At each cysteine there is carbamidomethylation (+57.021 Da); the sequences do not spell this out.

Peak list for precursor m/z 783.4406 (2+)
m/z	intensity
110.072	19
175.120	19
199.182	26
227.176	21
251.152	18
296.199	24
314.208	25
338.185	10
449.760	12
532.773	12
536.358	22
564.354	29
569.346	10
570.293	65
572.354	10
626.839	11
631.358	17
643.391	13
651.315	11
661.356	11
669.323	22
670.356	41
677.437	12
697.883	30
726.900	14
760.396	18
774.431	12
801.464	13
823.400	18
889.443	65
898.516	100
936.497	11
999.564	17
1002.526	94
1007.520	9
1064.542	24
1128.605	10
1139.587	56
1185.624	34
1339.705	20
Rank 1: LLSLHLEENQLTR, 0.99
Mass error: +6.0 ppm; Intensity explained: 65%; Bonds covered: 9 of 12; Observed mass: 1564.867 Da; Residues whose order the peaks leave open: N9-T12
Matched peaks: 110.07 is Imm-H | 175.12 is y(1) | 199.18 is a(2) | 227.18 is b(2) | 251.15 is int(LH) | 296.20 is b(3)-H2O | 314.21 is b(3) | 338.19 is int(SLH) | 536.36 is a(5) | 564.35 is b(5) | 570.29 is y(9)++ | 626.84 is y(10)++ | 631.36 is y(5) | 661.36 is y(11)-H2O++ | 670.36 is y(11)++ | 677.44 is b(6) | 726.90 is y(12)++ | 760.40 is y(6) | 774.43 is precursor-H2O++ | 889.44 is y(7) | 1002.53 is y(8) | 1139.59 is y(9) | 1339.71 is y(11)

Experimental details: The material is from Homo sapiens. Peptide fragmentation: HCD.